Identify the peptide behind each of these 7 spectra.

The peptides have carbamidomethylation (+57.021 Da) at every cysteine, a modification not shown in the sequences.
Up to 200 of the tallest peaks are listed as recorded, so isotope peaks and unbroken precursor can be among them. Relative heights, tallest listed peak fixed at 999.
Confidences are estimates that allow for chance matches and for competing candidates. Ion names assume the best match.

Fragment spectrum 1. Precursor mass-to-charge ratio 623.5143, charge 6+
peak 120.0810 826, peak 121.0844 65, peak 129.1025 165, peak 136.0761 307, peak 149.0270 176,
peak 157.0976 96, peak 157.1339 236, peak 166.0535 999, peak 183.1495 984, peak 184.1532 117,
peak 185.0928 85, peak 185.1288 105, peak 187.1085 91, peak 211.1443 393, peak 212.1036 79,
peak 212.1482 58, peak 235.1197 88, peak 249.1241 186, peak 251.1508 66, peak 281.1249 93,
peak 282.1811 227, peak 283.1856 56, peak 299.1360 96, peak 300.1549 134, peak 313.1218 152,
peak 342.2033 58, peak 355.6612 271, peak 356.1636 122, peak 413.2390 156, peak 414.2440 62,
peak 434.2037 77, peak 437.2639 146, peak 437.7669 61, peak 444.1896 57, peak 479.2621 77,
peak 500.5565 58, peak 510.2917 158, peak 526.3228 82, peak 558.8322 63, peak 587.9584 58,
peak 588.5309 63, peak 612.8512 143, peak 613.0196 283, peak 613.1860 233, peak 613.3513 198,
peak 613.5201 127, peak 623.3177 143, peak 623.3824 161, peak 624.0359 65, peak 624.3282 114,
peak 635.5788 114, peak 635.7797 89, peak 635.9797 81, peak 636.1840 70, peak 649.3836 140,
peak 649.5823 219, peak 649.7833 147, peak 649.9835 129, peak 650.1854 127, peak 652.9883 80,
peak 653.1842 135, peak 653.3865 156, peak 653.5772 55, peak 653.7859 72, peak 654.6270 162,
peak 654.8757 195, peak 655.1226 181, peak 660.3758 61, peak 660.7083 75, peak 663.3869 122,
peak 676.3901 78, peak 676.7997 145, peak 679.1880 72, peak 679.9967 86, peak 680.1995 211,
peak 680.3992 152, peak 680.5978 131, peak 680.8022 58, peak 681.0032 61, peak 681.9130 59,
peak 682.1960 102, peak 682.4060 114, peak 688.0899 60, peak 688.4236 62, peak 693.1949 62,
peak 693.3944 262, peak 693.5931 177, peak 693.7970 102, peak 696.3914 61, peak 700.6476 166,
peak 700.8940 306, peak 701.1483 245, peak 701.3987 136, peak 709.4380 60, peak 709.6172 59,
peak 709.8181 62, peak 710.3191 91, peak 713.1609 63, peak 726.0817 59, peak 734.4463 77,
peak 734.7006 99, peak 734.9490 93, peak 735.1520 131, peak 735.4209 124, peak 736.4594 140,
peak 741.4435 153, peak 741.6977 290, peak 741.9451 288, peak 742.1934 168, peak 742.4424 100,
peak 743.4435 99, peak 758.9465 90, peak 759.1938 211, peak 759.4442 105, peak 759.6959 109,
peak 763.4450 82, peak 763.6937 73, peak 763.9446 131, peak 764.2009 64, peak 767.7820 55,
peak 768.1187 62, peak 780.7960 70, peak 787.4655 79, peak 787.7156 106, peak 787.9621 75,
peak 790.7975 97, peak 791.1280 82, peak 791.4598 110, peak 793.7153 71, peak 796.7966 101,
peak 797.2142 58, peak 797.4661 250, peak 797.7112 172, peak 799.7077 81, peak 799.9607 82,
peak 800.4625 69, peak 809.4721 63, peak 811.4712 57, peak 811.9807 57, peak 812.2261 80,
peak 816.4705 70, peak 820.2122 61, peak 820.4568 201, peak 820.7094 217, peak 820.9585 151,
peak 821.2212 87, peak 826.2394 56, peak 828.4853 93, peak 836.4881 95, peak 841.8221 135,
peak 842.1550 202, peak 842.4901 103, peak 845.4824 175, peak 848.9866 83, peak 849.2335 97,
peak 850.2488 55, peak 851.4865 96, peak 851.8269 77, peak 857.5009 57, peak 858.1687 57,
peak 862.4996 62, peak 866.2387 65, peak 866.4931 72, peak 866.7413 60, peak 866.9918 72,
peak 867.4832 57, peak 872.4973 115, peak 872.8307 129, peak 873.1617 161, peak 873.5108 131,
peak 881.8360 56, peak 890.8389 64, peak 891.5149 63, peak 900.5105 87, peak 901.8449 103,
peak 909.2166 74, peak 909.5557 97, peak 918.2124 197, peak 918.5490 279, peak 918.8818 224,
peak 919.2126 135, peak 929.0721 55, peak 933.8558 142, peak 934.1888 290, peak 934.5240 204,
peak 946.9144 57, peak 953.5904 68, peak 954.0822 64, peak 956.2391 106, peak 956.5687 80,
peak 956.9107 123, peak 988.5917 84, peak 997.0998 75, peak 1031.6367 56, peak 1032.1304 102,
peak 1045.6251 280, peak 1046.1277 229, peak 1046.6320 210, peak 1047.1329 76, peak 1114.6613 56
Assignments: y1 +M[+15.9949] (166.0535), y2 +F (313.1218), b2 +PL (211.1443), b3 +A (282.1811), b5 +ID (510.2917), b7 +LL (736.4594), b8 +H (873.5108), b8++ (437.2639), b21+++ (787.4655), y2-CH4SO (249.1241), y6-CH4SO (710.3191), a2 (183.1495), precursor-CH4SO^6 (612.8512), internal-PNS-H2O (281.1249), internal-PNS (299.1360), internal-AID (300.1549), internal-IDL (342.2033), internal-LAID (413.2390), internal-EKR (414.2440), internal-DLLH (479.2621), immonium F (120.0810), immonium Y (136.0761), immonium F iso1 (121.0844), a2 iso1 (184.1532), b2 iso1 (212.1482), b3 iso1 (283.1856), b8++ iso1 (437.7669), precursor-CH4SO^6 iso1 (613.0196), precursor-CH4SO^6 iso2 (613.1860), precursor-CH4SO^6 iso3 (613.3513)
Candidate: PLAIDLLHPSPASEKRKHKLKRLVPHPNSYFM[+15.9949]
Match probability: 90%
Molecular formula: C171H275N49O43S
Error: -3.7 ppm
Protein: 40S ribosomal protein S27 (LOC113499356, A0A7E5W4Q2)
Protein positions: 2-33
Order not shown by the fragments: P1-L2, I4-D5, P9-K21, R22-Y30

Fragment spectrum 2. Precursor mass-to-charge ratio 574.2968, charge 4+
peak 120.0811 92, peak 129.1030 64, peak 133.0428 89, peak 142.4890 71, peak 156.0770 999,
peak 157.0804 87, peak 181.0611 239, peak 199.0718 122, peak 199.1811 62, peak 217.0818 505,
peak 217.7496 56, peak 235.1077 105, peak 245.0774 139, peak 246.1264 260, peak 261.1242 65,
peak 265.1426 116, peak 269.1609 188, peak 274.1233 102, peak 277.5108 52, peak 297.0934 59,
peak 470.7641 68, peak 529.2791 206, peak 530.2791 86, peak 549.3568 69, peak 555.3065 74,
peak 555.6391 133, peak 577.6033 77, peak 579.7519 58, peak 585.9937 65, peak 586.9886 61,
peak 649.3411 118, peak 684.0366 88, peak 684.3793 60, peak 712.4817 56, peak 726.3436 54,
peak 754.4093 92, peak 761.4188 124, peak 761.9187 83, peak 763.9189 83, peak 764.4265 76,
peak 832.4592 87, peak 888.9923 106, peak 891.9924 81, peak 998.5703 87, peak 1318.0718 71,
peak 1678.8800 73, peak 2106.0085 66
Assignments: y1 +H (156.0770), y2 +L (269.1609), y4 +PY (529.2791), y4++ (265.1426), y12++ (763.9189), y13++ +H (832.4592), y13+++ (555.3065), y14++ +L (888.9923), y16+++ +CI (684.0366), b2 +DE (245.0774), b10++ (649.3411), b12++ +PI (754.4093), a2 (217.0818), internal-CI-CO (246.1264), internal-PY (261.1242), internal-CI (274.1233), immonium F (120.0811), immonium C(cam) (133.0428), y1 iso1 (157.0804), y4 iso1 (530.2791), y13+++ iso1 (555.6391), y12++ iso1 (764.4265)
Candidate: DECILHFLRLPIEEPYLH
Match probability: 99%
Molecular formula: C106H160N26O29S
Error: +0.7 ppm
Protein: SWI/SNF complex subunit SMARCC2 (LOC113499562, A0A7E5W5W6)
Protein positions: 638-655
Order not shown by the fragments: D1-E2, C3-I4, F7-L10, P11-I12, P15-Y16

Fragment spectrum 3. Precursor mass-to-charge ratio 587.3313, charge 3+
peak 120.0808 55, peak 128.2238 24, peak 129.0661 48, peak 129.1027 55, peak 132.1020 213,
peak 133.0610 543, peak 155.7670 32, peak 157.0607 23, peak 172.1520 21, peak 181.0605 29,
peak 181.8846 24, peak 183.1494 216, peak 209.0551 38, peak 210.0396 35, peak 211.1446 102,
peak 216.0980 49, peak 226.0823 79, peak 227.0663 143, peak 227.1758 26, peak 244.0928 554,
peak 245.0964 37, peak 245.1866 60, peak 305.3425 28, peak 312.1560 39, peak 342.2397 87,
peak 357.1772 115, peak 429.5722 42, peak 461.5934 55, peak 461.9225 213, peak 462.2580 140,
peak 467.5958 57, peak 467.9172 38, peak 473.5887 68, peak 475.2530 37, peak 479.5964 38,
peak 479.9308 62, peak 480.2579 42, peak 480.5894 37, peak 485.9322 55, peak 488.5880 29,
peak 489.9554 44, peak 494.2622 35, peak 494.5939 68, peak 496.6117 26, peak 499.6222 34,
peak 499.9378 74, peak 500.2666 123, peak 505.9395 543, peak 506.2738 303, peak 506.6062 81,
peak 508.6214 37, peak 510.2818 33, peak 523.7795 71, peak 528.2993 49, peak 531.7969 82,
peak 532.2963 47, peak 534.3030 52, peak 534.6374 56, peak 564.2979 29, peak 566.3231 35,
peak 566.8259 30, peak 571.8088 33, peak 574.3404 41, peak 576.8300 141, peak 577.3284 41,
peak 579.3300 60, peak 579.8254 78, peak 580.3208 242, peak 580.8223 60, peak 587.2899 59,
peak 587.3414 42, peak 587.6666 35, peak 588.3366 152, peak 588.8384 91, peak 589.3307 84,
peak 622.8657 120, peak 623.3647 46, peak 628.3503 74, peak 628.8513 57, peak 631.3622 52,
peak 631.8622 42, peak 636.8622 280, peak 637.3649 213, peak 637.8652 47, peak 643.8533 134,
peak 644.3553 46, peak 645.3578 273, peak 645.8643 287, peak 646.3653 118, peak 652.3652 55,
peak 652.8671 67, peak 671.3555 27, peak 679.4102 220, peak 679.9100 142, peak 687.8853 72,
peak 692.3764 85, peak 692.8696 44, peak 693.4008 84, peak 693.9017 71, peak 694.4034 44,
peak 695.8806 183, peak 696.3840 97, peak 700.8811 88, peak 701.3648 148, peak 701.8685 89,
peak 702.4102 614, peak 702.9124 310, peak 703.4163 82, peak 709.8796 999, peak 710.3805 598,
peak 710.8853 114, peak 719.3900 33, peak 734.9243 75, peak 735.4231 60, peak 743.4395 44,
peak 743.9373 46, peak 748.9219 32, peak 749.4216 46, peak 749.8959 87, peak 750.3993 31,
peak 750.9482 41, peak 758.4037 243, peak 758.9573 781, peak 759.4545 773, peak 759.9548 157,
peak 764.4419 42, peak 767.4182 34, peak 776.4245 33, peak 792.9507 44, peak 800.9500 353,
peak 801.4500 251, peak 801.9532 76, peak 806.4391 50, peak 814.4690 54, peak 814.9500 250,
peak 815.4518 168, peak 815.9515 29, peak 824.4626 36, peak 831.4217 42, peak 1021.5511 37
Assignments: y1 +L (132.1020), y2 +L (245.1866), y3 +P (342.2397), y6 +RHE (764.4419), y8 +QE (1021.5511), y9++ +R (589.3307), y10++ +I (645.8643), y11++ +L (702.4102), y12++ +L (758.9573), b2 +DQ (244.0928), b3 +L (357.1772), b9++ (576.8300), b10++ +H (645.3578), b11++ +E (709.8796), b12++ +P (758.4037), b13++ +L (814.9500), y2-H2O (227.1758), y9-H2O++ (580.3208), y10-H2O++ (636.8622), y11-H2O++ (693.4008), y13-NH3++ (814.4690), b2-H2O (226.0823), b2-NH3 (227.0663), b5-NH3 (566.3231), b11-H2O++ (700.8811), b11-NH3++ (701.3648), b12-NH3++ (749.8959), b13-NH3++ (806.4391), a2 (216.0980), internal-PL-CO (183.1494), internal-PL (211.1446), b2 iso1 (245.0964), b9++ iso1 (577.3284), y9-H2O++ iso1 (580.8223), y10-H2O++ iso1 (637.3649), y10-H2O++ iso2 (637.8652), y10++ iso1 (646.3653), y11-H2O++ iso1 (693.9017), y11-H2O++ iso2 (694.4034), b11-NH3++ iso1 (701.8685), y11++ iso1 (702.9124), y11++ iso2 (703.4163), b11++ iso1 (710.3805), b11++ iso2 (710.8853), b12-NH3++ iso1 (750.3993), y12++ iso1 (759.4545), y12++ iso2 (759.9548), b13++ iso1 (815.4518), b13++ iso2 (815.9515)
Candidate: DQLLIRQERHEPLL
Match probability: 99%
Molecular formula: C77H130N24O23
Error: -1.1 ppm
Protein: Uncharacterized protein LOC113495989 isoform X1 (LOC113495989, A0A7E5VRB3)
Protein positions: 1153-1166
Order not shown by the fragments: D1-Q2, Q7-E8

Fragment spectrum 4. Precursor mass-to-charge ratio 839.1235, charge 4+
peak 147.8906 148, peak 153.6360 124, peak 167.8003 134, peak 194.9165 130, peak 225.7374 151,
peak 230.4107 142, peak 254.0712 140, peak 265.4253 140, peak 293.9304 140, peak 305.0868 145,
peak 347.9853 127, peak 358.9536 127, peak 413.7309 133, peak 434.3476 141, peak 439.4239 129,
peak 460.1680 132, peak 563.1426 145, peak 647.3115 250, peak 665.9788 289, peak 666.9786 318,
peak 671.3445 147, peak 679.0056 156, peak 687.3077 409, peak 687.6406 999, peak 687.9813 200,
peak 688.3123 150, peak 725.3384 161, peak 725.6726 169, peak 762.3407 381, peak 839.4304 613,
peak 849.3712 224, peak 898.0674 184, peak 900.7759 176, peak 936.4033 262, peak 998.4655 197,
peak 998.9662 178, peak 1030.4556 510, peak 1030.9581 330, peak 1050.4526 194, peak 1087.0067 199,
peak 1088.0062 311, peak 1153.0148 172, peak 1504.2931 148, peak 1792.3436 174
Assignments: y6 (647.3115), y7 +D (762.3407), y8 +S (849.3712), y9 +S (936.4033), y10 +N (1050.4526), b16++ (1030.4556), b16+++ (687.3077), b17++ +I (1087.0067), b16++ iso1 (1030.9581)
Candidate: DVVRNFQWHM[+15.9949]ERSQDDIMNSSDGARESQ
Match probability: 90%
Molecular formula: C136H209N45O51S2
Error: +1.9 ppm
Protein: Longitudinals lacking protein-like isoform X1 (LOC113498135, A0A7E5VZW9)
Protein positions: 224-251
Order not shown by the fragments: D1-D16, G23-Q28

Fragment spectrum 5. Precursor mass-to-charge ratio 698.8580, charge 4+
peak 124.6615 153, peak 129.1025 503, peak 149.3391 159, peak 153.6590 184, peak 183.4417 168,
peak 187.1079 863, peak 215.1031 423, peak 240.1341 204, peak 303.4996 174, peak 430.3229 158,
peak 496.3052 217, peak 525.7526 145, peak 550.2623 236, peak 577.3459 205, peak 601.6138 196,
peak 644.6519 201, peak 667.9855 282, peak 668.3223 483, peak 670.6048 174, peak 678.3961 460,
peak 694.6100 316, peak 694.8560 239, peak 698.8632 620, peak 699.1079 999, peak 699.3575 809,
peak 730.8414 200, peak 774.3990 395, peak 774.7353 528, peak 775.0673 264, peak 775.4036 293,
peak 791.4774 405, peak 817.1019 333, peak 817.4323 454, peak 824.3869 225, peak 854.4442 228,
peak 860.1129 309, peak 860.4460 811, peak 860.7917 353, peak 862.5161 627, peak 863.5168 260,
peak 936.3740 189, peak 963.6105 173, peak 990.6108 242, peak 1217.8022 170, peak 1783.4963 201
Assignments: y5 (577.3459), y6 +T (678.3961), y7 +I (791.4774), y8 +A (862.5161), y9 +K (990.6108), y20+++ (774.3990), y21+++ +K (817.1019), y22+++ +E (860.1129), b2 +DV (215.1031), b15+++ (601.6138), b17+++ +KA (667.9855), a2 (187.1079), precursor-NH3++++ (694.6100), precursor++++ (698.8632), b17+++ iso1 (668.3223), precursor-NH3++++ iso1 (694.8560), precursor++++ iso1 (699.1079), precursor++++ iso2 (699.3575), y20+++ iso1 (774.7353), y20+++ iso2 (775.0673), y20+++ iso3 (775.4036), y21+++ iso1 (817.4323), y22+++ iso1 (860.4460), y8 iso1 (863.5168)
Candidate: DVEKGTLEREYCGHQKAITALAFR
Match probability: 90%
Molecular formula: C121H194N36O38S
Error: -1.7 ppm
Protein: Target of rapamycin complex subunit lst8 (LOC113501701, A0A7E5WE25)
Protein positions: 287-310
Order not shown by the fragments: D1-V2, G5-Q15, A20-R24

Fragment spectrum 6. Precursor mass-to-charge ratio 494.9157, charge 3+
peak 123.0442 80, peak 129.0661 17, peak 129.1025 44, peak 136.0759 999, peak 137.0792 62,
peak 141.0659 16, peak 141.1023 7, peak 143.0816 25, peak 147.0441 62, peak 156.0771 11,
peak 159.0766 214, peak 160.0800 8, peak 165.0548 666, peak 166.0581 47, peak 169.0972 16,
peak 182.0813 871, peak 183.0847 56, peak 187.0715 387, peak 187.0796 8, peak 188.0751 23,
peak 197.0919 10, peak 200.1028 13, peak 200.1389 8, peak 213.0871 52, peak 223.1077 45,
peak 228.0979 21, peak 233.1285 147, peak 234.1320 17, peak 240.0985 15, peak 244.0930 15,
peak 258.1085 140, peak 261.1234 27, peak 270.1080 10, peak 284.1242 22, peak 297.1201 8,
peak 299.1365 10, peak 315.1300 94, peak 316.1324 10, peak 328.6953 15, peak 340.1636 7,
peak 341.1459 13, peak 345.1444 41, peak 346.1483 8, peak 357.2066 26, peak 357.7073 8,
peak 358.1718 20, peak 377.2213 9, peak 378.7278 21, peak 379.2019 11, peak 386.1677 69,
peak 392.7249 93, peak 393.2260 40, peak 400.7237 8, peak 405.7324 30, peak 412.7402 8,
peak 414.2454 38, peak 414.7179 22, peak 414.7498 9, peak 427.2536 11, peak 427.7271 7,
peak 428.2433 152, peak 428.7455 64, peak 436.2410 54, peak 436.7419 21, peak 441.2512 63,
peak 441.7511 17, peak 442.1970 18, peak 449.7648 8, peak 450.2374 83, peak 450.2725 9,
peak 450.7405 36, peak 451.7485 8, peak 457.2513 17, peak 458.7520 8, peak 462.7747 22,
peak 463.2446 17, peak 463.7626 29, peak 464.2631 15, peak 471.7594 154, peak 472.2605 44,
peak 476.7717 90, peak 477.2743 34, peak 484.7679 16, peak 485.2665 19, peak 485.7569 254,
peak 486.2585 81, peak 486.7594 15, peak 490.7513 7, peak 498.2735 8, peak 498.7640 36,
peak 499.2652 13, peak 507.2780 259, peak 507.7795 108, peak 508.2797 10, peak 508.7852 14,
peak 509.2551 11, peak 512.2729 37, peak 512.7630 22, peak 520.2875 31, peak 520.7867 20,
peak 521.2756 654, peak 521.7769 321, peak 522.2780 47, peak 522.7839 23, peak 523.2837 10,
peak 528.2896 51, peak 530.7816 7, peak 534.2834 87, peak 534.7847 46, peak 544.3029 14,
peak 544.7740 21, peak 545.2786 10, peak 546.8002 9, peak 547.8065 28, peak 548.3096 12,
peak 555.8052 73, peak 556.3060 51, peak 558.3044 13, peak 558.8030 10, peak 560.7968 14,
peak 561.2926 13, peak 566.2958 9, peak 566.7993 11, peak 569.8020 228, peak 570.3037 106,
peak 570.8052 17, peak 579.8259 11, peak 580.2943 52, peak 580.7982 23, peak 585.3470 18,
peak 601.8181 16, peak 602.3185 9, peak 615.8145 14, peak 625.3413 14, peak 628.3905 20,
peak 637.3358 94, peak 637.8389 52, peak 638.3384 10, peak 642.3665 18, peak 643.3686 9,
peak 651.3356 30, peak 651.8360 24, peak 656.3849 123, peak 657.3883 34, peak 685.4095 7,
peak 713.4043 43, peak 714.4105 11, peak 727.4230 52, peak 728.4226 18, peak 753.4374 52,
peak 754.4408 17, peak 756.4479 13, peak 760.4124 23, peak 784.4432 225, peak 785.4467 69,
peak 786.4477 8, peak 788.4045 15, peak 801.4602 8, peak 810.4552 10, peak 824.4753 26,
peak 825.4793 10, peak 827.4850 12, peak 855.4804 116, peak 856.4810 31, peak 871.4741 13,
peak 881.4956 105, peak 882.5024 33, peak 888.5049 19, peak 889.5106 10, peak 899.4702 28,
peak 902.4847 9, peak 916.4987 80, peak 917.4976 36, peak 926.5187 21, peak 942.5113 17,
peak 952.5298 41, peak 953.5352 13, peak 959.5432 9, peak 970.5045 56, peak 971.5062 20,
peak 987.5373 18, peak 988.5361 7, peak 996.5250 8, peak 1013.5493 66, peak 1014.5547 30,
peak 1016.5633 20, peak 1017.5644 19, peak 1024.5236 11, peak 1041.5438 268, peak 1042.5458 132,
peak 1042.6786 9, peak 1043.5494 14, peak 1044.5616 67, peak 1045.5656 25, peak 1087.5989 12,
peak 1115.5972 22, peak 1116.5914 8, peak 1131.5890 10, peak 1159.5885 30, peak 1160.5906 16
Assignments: y1 +Y (182.0813), y2 +Y (345.1444), y3 +P (442.1970), b2 +DA (187.0715), b3 +A (258.1085), b4 +G (315.1300), b5 +A (386.1677), b8++ +KSR (379.2019), b9++ +A (414.7179), b10 +A (899.4702), b10++ (450.2374), b11 +A (970.5045), b11++ (485.7569), b12 +A (1041.5438), b12++ (521.2756), b13++ +P (569.8020), b14++ +Y (651.3356), b3-H2O (240.0985), b4-H2O (297.1201), b12-NH3 (1024.5236), b12-H2O++ (512.2729), b12-NH3++ (512.7630), b13-H2O++ (560.7968), a2 (159.0766), a5 (358.1718), a10 (871.4741), a11 (942.5113), a12 (1013.5493), internal-AG (129.0661), internal-AP-CO (141.1023), internal-AA (143.0816), internal-AP (169.0972), internal-AAG (200.1028), internal-AK (200.1389), internal-PY-CO (233.1285), internal-PY (261.1234), immonium Y (136.0759), immonium Y iso1 (137.0792), a2 iso1 (160.0800), y1 iso1 (183.0847), b2 iso1 (188.0751), internal-PY-CO iso1 (234.1320), b4 iso1 (316.1324), y2 iso1 (346.1483), b10++ iso1 (450.7405), b11++ iso1 (486.2585), b11++ iso2 (486.7594), b12++ iso1 (521.7769), b12++ iso2 (522.2780), b12++ iso3 (522.7839), b13++ iso1 (570.3037), b13++ iso2 (570.8052), b14++ iso1 (651.8360), b11 iso1 (971.5062), a12 iso1 (1014.5547), b12 iso1 (1042.5458), b12 iso2 (1043.5494)
Candidate: DAAGAKSRAAAAPYY
Match probability: 99%
Molecular formula: C65H99N19O21
Error: -0.7 ppm
Protein: Cleavage and polyadenylation specificity factor subunit 6 (LOC113500207, A0A7E5W943)
Protein positions: 704-718
Order not shown by the fragments: D1-A2, K6-R8

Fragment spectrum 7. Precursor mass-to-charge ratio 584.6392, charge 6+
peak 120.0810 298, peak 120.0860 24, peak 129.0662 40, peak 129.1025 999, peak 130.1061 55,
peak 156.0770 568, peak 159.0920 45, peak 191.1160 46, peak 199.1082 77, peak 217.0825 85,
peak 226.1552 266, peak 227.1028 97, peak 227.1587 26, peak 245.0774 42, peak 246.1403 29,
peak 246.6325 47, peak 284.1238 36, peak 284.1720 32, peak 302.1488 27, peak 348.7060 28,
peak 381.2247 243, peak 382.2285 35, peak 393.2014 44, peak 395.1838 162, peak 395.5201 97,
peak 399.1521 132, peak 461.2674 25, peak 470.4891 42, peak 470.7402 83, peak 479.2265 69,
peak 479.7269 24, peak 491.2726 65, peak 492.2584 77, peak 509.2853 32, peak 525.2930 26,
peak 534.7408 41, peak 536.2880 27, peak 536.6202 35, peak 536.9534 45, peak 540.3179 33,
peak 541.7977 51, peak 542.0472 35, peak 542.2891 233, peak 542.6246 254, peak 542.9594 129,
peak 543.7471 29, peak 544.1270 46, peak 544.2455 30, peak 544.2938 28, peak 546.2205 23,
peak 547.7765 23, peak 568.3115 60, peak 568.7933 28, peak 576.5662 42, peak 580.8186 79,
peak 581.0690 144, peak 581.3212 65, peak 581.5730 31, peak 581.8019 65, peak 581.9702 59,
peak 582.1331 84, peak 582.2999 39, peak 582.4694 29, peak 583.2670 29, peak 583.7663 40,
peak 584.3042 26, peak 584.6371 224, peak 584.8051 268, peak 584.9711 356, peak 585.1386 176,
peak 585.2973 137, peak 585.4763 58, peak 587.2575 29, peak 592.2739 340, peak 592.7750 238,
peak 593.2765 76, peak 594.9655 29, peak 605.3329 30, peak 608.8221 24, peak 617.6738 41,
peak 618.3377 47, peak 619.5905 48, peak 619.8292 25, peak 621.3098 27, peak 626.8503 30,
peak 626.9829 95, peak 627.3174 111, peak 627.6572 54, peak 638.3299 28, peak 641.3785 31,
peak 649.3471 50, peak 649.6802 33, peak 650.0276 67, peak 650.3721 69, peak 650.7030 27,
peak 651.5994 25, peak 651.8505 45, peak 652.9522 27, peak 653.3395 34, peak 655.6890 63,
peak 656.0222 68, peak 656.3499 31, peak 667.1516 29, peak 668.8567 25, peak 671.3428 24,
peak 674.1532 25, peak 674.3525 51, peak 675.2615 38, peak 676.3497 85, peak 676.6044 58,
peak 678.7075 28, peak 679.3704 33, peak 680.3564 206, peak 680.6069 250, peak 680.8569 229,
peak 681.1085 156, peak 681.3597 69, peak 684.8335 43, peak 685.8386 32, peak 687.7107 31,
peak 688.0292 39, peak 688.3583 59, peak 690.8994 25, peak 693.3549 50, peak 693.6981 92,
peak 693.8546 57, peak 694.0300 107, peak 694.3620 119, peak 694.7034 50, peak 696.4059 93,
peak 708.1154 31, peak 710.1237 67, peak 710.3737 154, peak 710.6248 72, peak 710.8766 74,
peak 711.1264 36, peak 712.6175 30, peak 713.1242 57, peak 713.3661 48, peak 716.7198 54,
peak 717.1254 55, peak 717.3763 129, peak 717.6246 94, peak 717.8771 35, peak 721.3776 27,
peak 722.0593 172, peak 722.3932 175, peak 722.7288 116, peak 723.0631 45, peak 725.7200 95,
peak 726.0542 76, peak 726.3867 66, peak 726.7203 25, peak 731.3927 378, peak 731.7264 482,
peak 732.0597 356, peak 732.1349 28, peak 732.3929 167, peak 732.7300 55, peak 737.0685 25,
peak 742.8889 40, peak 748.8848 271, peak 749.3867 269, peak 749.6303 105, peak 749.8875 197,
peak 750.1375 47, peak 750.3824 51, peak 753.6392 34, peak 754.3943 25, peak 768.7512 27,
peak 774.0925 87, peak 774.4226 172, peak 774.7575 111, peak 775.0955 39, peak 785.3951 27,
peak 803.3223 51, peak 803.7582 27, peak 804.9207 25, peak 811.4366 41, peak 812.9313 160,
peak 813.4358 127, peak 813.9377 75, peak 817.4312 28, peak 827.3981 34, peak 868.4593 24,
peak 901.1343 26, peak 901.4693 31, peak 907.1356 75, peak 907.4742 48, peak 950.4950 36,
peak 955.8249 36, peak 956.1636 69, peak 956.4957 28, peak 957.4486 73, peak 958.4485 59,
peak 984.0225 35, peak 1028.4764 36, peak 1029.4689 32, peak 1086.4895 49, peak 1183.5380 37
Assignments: y1 +H (156.0770), y2 +K (284.1720), y3 +P (381.2247), y3++ (191.1160), y4 +Q (509.2853), y5 +E (638.3299), y6 +F (785.3951), y6++ (393.2014), y8 +GD (957.4486), y8++ (479.2265), y9 +E (1086.4895), y9++ (543.7471), y10 +P (1183.5380), y10++ (592.2739), y10+++ (395.1838), y14++ (827.3981), y16+++ +PK (626.9829), b2 +DE (245.0774), b4 +WR (587.2575), b11++ (684.8335), b12++ +K (748.8848), b13++ +K (812.9313), b13+++ (542.2891), b16+++ +PKD (655.6890), b17+++ +N (693.6981), b18+++ +L (731.3927), b19+++ +K (774.0925), b22+++ +PEG (868.4593), b24+++ +DF (955.8249), y4-H2O (491.2726), y4-NH3 (492.2584), y4-NH3++ (246.6325), y9-H2O++ (534.7408), a2 (217.0825), precursor-NH3^6 (581.8019), precursor^6 (584.6371), internal-PEG (284.1238), internal-PEGD (399.1521), internal-PEGDF (546.2205), internal-PKDNL (568.3115), internal-PEGDFE (675.2615), internal-PKDNLK (696.4059), immonium F (120.0810), immonium W (159.0920), y3 iso1 (382.2285), y10+++ iso1 (395.5201), y8++ iso1 (479.7269), b13+++ iso1 (542.6246), b13+++ iso2 (542.9594), y9++ iso1 (544.2455), precursor-NH3^6 iso1 (581.9702), precursor-NH3^6 iso2 (582.1331), precursor-NH3^6 iso3 (582.2999), precursor^6 iso1 (584.8051), precursor^6 iso2 (584.9711), precursor^6 iso3 (585.1386), y10++ iso1 (592.7750), y10++ iso2 (593.2765), y16+++ iso1 (627.3174), y16+++ iso2 (627.6572), b16+++ iso1 (656.0222), b17+++ iso1 (694.0300), b17+++ iso2 (694.3620), b18+++ iso1 (731.7264), b18+++ iso2 (732.0597), b18+++ iso3 (732.3929), b12++ iso1 (749.3867), b12++ iso2 (749.8875), b12++ iso3 (750.3824), b19+++ iso1 (774.4226), b19+++ iso2 (774.7575), b19+++ iso3 (775.0955), b13++ iso1 (813.4358), b13++ iso2 (813.9377), b24+++ iso1 (956.1636), b24+++ iso2 (956.4957), y8 iso1 (958.4485)
Candidate: DEWRPAERVTQKKPKDNLKPEGDFEQPKH
Match probability: 99%
Molecular formula: C154H240N46O48
Error: +4.6 ppm
Protein: Titin isoform X1 (LOC113495447, A0A7E5VNR1)
Order not shown by the fragments: D1-E2, W3-R4, P5-Q11, P14-K15

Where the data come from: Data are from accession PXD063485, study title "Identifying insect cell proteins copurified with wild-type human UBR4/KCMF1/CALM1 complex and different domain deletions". Sample organism: Trichoplusia ni. Protein digestion was performed with Asp-N. The fragmentation method was HCD, and the measurements were made on Orbitrap Exploris 480.